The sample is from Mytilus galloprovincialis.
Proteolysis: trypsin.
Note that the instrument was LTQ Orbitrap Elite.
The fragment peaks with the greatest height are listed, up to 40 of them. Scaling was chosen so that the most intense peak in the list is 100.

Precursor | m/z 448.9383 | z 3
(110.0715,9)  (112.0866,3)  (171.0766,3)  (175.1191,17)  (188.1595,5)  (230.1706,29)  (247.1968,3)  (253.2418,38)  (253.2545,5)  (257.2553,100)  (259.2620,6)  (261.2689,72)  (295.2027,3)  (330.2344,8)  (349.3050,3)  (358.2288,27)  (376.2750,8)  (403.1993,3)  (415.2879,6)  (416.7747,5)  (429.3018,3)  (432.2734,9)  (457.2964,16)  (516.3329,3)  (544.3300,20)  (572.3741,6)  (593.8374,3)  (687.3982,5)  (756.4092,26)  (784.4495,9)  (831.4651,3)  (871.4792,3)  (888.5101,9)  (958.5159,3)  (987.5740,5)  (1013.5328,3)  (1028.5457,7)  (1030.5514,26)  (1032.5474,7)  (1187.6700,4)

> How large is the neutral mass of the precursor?
1343.793 Da. Working: subtract the proton mass 1.00728 from the m/z, then multiply by 3.

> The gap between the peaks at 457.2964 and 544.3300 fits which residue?
The observed gap, 87.0336, agrees with the residue mass of serine (S), 87.0320.

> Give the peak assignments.
| m/z | ion |
|---|---|
| 112.09 | Imm-R-NH3 |
| 175.12 | y1 |
| 230.17 | tag ion |
| 295.20 | y3²⁺ |
| 330.23 | a1 |
| 358.23 | b1 |
| 429.30 | a2 |
| 457.30 | b2 |
| 516.33 | a3 |
| 544.33 | b3 |
| 572.37 | y3-NH3 |
| 687.40 | y4-NH3 |
| 756.41 | b5 |
| 784.45 | y5-NH3 |
| 871.48 | y6-NH3 |
| 888.51 | y6 |
| 987.57 | y7 |

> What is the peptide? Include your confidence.
(+229.16)-QVSPDGK(+229.16)R
ID confidence: near certain, 99%
Competing matches: none close

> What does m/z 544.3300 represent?
At m/z 544.3300 the ion is b3, which denotes the first 3 residues (QVS), charge 1+.

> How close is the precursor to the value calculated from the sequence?
Calculated m/z 448.9382 implies an error of +0.3 ppm.

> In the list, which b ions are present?
b1, b2, b3 and b5.